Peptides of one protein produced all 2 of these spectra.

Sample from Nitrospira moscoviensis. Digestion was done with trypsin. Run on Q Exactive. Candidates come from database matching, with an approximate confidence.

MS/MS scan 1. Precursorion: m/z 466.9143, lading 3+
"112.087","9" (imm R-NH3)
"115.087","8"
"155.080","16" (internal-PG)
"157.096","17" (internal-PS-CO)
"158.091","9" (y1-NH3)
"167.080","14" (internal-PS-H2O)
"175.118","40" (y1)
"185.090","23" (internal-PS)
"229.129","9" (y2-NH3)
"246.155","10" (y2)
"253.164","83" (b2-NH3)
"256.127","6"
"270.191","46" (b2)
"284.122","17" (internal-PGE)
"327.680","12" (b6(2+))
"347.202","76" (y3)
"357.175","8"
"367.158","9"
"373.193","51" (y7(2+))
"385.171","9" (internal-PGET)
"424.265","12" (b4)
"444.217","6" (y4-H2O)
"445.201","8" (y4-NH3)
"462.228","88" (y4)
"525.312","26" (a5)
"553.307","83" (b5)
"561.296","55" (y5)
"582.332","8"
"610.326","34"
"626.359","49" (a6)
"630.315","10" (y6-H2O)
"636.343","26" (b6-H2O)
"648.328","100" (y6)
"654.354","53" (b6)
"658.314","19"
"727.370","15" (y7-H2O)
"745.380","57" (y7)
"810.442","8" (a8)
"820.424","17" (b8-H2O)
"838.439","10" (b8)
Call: LRPGETPSVDTAR 99%

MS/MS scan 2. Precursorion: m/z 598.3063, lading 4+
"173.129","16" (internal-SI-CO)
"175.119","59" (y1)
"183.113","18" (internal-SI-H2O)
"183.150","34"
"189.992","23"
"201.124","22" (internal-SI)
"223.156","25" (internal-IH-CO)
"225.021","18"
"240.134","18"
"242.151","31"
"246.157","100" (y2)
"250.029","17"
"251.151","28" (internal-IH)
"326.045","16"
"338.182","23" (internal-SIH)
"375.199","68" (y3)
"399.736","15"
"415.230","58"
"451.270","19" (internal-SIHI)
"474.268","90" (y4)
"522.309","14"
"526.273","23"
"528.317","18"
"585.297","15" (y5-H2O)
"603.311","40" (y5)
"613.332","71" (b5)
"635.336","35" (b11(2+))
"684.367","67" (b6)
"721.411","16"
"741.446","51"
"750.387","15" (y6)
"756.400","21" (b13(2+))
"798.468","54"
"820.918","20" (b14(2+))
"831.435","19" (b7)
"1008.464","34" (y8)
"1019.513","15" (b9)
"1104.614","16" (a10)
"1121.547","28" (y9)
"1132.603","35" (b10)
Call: LVREDAFTSIHIEEFEVEAR 99%

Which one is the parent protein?
DNA-directed RNA polymerase subunit beta (rpoB, A0A0K2GAJ6).

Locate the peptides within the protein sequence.
LRPGETPSVDTAR (377-389), LVREDAFTSIHIEEFEVEAR (830-849).

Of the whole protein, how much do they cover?
Sequence coverage: 33/1318 residues, 3%.